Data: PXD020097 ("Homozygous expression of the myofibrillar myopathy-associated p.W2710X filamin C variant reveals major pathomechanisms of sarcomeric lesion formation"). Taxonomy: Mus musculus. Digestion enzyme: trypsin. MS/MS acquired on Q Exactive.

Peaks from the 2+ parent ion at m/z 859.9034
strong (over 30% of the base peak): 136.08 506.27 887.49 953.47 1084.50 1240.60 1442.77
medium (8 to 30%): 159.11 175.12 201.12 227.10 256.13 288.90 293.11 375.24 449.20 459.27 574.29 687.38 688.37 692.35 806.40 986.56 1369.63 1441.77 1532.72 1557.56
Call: SVYEK[Formyl]MFNWMVTR - good, 90%
PTMs: formylation on K5
Theoretical neutral mass: 1717.7956 Da
Share of listed intensity explained: 60%
Backbone bonds with an ion: 9 of 12
Observed mass: 1717.792 Da
Peak annotations:
- 136.08: imm Y
- 159.11: a2
- 175.12: y1
- 201.12: internal VT
- 293.11: internal YE
- 375.24: y3
- 449.20: internal YEK[Formyl]
- 506.27: y4
- 692.35: y5
- 806.40: y6
- 953.47: y7
- 1084.50: y8
- 1240.60: y9
- 1369.63: y10